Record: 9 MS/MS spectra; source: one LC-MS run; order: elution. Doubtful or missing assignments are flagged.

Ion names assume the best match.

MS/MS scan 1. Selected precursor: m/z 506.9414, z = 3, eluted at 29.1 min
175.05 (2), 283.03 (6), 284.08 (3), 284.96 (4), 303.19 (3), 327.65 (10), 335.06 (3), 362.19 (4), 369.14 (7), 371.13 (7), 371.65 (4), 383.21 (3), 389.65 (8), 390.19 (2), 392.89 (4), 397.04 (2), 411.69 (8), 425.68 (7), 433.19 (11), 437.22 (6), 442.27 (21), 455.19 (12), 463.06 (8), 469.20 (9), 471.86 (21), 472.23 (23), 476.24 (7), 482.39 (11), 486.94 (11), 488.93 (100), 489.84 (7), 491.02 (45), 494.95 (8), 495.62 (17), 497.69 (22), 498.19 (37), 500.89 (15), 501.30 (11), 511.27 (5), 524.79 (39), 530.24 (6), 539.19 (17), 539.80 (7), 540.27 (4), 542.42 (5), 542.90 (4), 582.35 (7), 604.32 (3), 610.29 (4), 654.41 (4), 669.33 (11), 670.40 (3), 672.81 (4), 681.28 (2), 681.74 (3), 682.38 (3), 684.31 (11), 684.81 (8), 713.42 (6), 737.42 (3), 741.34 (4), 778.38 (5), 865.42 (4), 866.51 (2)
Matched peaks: 175.05 y1 +R; 303.19 y3 +AG; 610.29 y6 +VAH; 681.28 y7 +A; 778.38 y8 +P; 865.42 y9 +S; 433.19 y9++; 491.02 y10++ +D; 442.27 b1 +[TMTpro]-H; 654.41 b3 +PD; 741.34 b4 +S; 455.19 b6++ +PA; 672.81 b11++; 327.65 b3++ or y10+++; 539.19 b2 or y11++; 500.89 prec-H2O+++; 866.51 y9 iso1
Candidate sequences:
- [TMTpro]-HPDSPAVAHAGR, probability 0.99
Bond coverage: 8 of 11; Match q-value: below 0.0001; Residues the ladder does not order: V7-H9, A10-G11

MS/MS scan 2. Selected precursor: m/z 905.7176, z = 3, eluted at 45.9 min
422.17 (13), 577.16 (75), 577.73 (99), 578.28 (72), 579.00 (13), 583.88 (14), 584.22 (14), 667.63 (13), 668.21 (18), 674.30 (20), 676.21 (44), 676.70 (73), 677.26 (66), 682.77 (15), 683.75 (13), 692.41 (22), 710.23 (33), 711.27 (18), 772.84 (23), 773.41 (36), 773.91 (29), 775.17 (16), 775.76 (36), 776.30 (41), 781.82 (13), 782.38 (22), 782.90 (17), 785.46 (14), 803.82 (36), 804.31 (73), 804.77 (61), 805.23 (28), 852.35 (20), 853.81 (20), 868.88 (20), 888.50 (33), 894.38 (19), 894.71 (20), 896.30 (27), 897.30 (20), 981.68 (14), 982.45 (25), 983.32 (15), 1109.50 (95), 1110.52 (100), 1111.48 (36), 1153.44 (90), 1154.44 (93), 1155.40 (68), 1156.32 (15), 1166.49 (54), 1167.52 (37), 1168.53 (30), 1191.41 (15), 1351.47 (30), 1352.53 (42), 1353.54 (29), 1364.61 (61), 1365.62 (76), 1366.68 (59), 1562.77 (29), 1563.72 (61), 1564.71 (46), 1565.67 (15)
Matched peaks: 422.17 y3 +SC[Carbamidomethyl]R; 710.23 y5 +C[Carbamidomethyl]Q; 896.30 y7 +GE; 1153.44 y9 +PC[Carbamidomethyl]; 577.16 y9++; 1351.47 y11 +PT; 676.70 y11++; 775.76 y13++ +PT; 804.31 y14++ +G; 692.41 b3 +[TMTpro]-C[Carbamidomethyl]LN; 852.35 b4 +C[Carbamidomethyl]; 1109.50 b6 +EQ; 1166.49 b7 +G; 583.88 b7++; 1364.61 b9 +PT; 682.77 b9++; 1562.77 b11 +PT; 781.82 b11++; 1191.41 b18++; 674.30 b3-H2O; 772.84 b11-H2O++; 711.27 y5 iso1; 897.30 y7 iso1; 1167.52 b7 iso1
Candidate sequences:
- [TMTpro]-C[Carbamidomethyl]LNC[Carbamidomethyl]EQGPTPTPC[Carbamidomethyl]GEC[Carbamidomethyl]QSC[Carbamidomethyl]R, probability 0.99
Bond coverage: 10 of 19; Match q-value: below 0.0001; Residues the ladder does not order: C1-N3, E5-Q6, P8-T9, P10-T11, P12-C13, G14-E15, C16-Q17, C19-R20

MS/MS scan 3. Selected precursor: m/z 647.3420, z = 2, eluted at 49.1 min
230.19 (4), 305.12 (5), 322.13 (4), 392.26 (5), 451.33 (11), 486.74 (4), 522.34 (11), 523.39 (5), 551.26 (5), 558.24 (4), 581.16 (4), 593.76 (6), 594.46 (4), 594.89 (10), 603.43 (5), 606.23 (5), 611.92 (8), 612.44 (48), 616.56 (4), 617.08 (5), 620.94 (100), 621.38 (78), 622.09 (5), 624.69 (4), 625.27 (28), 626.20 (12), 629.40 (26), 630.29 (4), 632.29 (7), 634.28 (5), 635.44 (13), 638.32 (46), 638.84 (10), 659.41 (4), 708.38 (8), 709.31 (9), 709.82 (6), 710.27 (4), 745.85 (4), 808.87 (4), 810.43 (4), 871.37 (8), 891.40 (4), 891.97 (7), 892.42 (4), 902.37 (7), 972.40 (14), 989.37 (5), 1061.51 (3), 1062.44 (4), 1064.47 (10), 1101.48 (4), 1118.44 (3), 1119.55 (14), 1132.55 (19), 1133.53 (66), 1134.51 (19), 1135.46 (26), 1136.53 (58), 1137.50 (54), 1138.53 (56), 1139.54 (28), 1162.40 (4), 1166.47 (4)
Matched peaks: 322.13 y2 +FR; 902.37 y7; 392.26 b1 +[TMTpro]-S; 708.38 b4 +STQ; 871.37 b5 +Y; 972.40 b6 +T; 1119.55 b7 +F; 305.12 y2-NH3; 1101.48 b7-H2O; 451.33 a2; 638.32 prec-H2O++
Candidate sequences:
- [TMTpro]-SSTQYTFR, probability 0.90
Bond coverage: 5 of 7; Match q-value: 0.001; Residues the ladder does not order: S2-Q4

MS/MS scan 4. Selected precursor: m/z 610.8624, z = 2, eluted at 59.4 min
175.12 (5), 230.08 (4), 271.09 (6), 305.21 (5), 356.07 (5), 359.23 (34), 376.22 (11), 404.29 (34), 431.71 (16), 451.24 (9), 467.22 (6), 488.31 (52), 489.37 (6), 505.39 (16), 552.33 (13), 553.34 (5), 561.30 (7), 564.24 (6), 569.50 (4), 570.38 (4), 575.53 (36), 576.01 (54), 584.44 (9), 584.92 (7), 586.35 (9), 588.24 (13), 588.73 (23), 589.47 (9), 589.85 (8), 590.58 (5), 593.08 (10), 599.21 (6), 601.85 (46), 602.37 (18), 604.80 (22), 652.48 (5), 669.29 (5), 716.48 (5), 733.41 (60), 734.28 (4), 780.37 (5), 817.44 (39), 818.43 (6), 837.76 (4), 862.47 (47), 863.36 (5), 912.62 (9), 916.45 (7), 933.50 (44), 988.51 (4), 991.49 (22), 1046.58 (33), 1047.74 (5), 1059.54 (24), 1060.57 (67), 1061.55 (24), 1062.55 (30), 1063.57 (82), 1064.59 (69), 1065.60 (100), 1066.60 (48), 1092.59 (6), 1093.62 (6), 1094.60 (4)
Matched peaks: 175.12 y1 +R; 359.23 y3 +AI; 488.31 y4 +E; 716.48 y6 +VE; 817.44 y7 +T; 404.29 b1 +[TMTpro]-V; 505.39 b2 +T; 733.41 b4 +VE; 862.47 b5 +E; 933.50 b6 +A; 1046.58 b7 +I; 271.09 y2-NH3; 599.21 y5-H2O; 586.35 b3-H2O; 916.45 b6-NH3; 376.22 a1; 601.85 prec-H2O++; 489.37 y4 iso1; 734.28 b4 iso1; 818.43 y7 iso1; 863.36 b5 iso1; 1047.74 b7 iso1
Candidate sequences:
- [TMTpro]-VTVEEAIR, probability 0.65
- [TMTpro]-VTVEEALR, probability 0.30

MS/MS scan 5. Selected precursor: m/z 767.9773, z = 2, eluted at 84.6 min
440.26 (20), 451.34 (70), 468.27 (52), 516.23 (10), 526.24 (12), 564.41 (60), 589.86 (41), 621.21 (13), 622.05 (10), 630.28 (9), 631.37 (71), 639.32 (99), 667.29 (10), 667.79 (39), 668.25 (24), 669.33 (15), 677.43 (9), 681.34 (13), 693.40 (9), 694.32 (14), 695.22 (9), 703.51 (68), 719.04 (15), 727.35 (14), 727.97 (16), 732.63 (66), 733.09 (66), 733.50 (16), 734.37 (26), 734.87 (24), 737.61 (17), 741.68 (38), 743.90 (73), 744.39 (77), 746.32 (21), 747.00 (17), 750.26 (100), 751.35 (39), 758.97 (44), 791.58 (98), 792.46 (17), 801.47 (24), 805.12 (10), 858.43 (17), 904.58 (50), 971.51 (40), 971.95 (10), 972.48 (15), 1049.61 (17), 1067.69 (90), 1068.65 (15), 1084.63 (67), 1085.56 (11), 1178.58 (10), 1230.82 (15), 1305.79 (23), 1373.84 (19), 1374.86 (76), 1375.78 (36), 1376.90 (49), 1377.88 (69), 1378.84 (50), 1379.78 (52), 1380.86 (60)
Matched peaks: 451.34 y1 +K[TMTpro]; 564.41 y2 +L; 677.43 y3 +I; 734.37 y4 +G; 791.58 y5 +G; 904.58 y6 +I; 1067.69 y7 +Y; 468.27 b1 +[TMTpro]-Y; 631.37 b2 +Y; 744.39 b3 +I; 801.47 b4 +G; 858.43 b5 +G; 971.51 b6 +I; 1084.63 b7 +L; 440.26 a1; 758.97 prec-H2O++; 792.46 y5 iso1; 1068.65 y7 iso1; 1085.56 b7 iso1
Candidate sequences:
- [TMTpro]-YYIGGILK[TMTpro], probability 0.99
Bond coverage: 7 of 7; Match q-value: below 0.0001; Residues the ladder does not order: none

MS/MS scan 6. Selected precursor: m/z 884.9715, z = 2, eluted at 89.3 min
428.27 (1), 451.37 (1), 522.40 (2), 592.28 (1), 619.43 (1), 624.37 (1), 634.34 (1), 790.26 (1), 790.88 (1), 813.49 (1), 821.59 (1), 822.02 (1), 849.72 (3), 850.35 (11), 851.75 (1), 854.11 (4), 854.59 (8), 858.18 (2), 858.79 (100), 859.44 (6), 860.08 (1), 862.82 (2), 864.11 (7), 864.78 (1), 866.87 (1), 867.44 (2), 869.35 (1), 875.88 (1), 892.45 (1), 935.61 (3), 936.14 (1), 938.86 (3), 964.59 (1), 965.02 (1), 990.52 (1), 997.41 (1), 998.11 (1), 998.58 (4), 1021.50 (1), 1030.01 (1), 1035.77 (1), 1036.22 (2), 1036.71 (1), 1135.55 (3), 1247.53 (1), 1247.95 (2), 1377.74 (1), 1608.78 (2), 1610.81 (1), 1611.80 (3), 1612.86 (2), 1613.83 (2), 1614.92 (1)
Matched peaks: 1135.55 y10; 859.44 b5-H2O; 849.72 a5
Candidate sequences:
- [TMTpro]-SLENELGAELFSR, probability 0.90
Bond coverage: 1 of 12; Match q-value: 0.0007; Residues the ladder does not order: S1-E3, N4-R13

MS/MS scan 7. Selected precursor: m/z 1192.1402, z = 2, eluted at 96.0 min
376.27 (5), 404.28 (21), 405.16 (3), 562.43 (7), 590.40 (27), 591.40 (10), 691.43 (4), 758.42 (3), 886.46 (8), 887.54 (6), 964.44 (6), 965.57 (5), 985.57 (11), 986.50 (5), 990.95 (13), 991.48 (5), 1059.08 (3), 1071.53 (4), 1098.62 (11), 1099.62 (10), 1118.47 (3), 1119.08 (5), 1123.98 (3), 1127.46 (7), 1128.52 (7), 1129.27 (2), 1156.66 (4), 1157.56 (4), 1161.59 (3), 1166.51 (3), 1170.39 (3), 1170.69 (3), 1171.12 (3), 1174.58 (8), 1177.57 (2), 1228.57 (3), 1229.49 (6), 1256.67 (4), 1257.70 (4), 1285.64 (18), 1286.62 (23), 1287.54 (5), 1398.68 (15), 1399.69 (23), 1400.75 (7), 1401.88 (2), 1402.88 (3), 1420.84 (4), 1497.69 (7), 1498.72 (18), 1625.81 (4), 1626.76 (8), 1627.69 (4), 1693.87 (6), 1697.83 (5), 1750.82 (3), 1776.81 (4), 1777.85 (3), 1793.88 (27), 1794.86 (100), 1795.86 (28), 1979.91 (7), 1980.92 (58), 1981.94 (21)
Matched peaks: 691.43 y7; 964.44 y9 +C[Carbamidomethyl]L; 1127.46 y10 +Y; 1228.57 y11 +T; 1285.64 y12 +G; 1398.68 y13 +L; 1497.69 y14 +V; 1625.81 y15 +Q; 1793.88 y17 +PA; 1979.91 y18 +W; 990.95 y18++; 404.28 b1 +[TMTpro]-V; 590.40 b2 +W; 758.42 b4 +PA; 886.46 b5 +Q; 985.57 b6 +V; 1098.62 b7 +L; 1256.67 b9 +GT; 1776.81 y17-NH3; 1402.88 b10-NH3; 376.27 a1; 562.43 a2; 405.16 b1 iso1; 591.40 b2 iso1; 986.50 b6 iso1; 1777.85 y17-NH3 iso1
Candidate sequences:
- [TMTpro]-VWPAQVLGTYC[Carbamidomethyl]LGGTLTSR, probability 0.99
Bond coverage: 10 of 18; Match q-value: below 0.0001; Residues the ladder does not order: P3-A4, C11-L12, G13-R19

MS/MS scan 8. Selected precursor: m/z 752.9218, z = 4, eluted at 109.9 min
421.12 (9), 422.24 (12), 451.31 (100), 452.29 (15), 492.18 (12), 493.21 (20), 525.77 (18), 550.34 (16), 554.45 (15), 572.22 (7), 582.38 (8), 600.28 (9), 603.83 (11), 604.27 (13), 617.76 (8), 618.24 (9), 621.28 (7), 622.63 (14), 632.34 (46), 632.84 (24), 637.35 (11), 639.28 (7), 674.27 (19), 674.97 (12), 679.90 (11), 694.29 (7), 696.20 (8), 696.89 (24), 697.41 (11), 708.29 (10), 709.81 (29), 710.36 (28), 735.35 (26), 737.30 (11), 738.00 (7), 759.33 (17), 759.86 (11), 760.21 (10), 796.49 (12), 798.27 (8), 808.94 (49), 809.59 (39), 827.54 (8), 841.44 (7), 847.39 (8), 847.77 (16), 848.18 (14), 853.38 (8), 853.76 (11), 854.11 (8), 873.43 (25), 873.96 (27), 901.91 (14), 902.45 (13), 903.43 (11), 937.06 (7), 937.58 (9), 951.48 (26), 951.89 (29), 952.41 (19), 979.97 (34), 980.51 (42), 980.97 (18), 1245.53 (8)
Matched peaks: 451.31 y1 +K[TMTpro]; 550.34 y2 +V; 637.35 y3 +S; 708.29 y4 +A; 554.45 y9++; 632.34 y11++ +GV; 696.89 y12++ +E; 847.39 b5; 617.76 b8++ +EEE; 808.94 b12++; 873.43 b13++ +E; 901.91 b14++ +G; 951.48 b15++ +V; 980.51 b16++ +G; 452.29 y1 iso1
Candidate sequences:
- [TMTpro]-IEQATEEELAVVEGVGGTIAASVK[TMTpro], probability 0.99
Bond coverage: 11 of 23; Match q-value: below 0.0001; Residues the ladder does not order: I1-T5, L9-V12, G17-A20

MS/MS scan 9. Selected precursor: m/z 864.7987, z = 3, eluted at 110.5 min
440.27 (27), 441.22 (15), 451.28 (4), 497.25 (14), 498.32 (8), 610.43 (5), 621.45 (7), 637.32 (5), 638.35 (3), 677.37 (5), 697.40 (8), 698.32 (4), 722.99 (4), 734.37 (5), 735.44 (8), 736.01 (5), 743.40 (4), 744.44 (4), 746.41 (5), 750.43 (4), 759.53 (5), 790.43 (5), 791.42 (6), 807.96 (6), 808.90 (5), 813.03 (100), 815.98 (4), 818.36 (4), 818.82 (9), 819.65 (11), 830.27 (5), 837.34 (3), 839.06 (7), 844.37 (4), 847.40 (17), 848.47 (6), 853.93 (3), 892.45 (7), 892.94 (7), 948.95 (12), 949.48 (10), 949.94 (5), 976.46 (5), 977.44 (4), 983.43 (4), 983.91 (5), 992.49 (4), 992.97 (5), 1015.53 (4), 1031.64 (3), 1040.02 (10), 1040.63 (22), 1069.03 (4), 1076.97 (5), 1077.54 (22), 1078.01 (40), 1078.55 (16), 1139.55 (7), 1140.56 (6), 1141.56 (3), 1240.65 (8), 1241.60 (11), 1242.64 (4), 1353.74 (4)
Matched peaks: 440.27 y4; 497.25 y5 +G; 610.43 y6 +I; 697.40 y7 +S; 790.43 b5; 976.46 b6 +W; 1139.55 b7 +Y; 1240.65 b8 +T; 818.82 b12++; 948.95 b14++ +FL; 1077.54 b17++ +SIG; 1040.02 b16-H2O++ or b16-NH3++; 698.32 y7 iso1; 977.44 b6 iso1; 1140.56 b7 iso1
Candidate sequences:
- [TMTpro]-ADLDAWYTPLNAFLSIGPPAR, probability 0.90
Bond coverage: 9 of 20; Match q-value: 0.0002; Residues the ladder does not order: A1-A5, P9-A12, F13-L14, P18-R21

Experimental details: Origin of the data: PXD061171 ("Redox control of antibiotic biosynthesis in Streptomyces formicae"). Species: Streptomyces formicae. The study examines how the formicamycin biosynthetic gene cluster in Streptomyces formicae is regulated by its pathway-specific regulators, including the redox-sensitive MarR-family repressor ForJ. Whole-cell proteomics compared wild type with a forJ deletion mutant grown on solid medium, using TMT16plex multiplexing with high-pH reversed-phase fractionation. Sample conditions: material: whole-cell biomass; medium: SFM agar; time: 5 days growth. The enzyme used for digestion was trypsin. How were the spectra acquired? On Orbitrap Eclipse, using CID. The fragment scans are low resolution (about ±0.5 m/z).